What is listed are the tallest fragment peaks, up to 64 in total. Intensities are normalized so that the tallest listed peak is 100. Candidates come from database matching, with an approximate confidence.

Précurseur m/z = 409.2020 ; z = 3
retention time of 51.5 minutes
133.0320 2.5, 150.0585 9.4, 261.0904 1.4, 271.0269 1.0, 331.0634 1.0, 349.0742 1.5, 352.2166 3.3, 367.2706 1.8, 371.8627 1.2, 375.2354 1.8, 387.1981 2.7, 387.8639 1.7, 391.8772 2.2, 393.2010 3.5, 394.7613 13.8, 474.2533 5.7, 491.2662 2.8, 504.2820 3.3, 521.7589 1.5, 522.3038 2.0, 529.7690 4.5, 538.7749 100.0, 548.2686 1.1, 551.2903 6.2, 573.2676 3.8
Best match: KEWEKVFEM - very likely, 90%
Elemental formula: C57H84N12O16S
Monoisotopic mass: 1224.5849 Da
Error: -0.6 ppm
Share of listed intensity explained: 71%
Bond coverage: 3 of 8
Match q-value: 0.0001
From protein: DNA replication licensing factor MCM6 (MCM6, Q14566)
Taxon: Homo sapiens
Measured neutral mass: 1224.584 Da
Stretches of unproven order: K1-E4, K5-F7
Identified fragments: 150.06 [y1], 261.09 [y2-18], 474.25 [b7^2+], 504.28 [internal-EKVF], 529.77 [b8-18^2+], 538.77 [b8^2+], 573.27 [b4]

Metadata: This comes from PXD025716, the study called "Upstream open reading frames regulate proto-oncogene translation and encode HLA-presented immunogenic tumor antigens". Biological source: Homo sapiens. Sample conditions: material: CD34-enriched hematopoietic progenitor cells from mobilized blood; clinical group: benign (no hematological malignancy); extract: HLA class I peptides (W6/32 immunoaffinity); method: nano-LC-MS/MS, Orbitrap Fusion Lumos, CID, positive. Digestion: none; peptides measured without protease treatment. Fragmentation used: CID.